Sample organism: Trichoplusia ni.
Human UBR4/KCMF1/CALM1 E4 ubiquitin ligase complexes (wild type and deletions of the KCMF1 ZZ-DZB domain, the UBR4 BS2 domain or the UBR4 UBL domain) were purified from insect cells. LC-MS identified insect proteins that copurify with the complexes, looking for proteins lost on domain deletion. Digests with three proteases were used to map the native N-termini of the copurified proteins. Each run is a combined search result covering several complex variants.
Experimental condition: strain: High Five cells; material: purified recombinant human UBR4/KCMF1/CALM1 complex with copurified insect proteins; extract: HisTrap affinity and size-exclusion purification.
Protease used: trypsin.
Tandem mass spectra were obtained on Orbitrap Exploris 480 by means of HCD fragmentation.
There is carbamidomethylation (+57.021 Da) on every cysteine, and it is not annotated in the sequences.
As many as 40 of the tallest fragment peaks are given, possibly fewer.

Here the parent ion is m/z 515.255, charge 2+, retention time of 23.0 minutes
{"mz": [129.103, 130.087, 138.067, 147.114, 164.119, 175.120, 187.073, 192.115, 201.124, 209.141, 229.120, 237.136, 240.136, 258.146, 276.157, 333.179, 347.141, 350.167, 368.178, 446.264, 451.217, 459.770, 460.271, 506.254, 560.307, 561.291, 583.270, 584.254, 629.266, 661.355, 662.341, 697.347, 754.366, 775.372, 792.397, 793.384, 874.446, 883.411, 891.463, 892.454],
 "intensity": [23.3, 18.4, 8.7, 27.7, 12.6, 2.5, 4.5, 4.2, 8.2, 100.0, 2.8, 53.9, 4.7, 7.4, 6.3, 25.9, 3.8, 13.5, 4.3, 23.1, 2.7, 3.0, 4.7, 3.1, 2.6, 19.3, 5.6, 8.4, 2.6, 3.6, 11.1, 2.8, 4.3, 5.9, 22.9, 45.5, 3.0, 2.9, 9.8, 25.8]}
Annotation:
a2: 209.141
b2: 237.136
y7: 793.384
y1: 147.114
y3: 333.179
y8: 892.454
y1-H2O: 129.103
y4: 446.264
y5: 561.291
y1-NH3: 130.087
b3-H2O: 350.167
y6: 662.341
b5: 584.254
N[Deamidated]L-CO internal: 201.124
y2-H2O: 258.146
y2: 276.157
y7-H2O: 775.372
GE internal: 187.073
b7: 754.366
b3: 368.178
prec-H2O^2+: 506.254
y8-H2O: 874.446
b8: 883.411
N[Deamidated]L internal: 229.120
b4-H2O: 451.217
Candidate: HVMTN[Deamidated]LGEK
Reliability: 98%
Modifications: deamidation on N5
Elemental formula: C43H72N12O15S
Calculated monoisotopic mass: 1028.4961 Da
Matched intensity: 83%
Backbone bonds with an ion: 8 of 8
Taxon: Trichoplusia ni
Neutral mass: 1028.495 Da
Order not fixed by the main ion series: none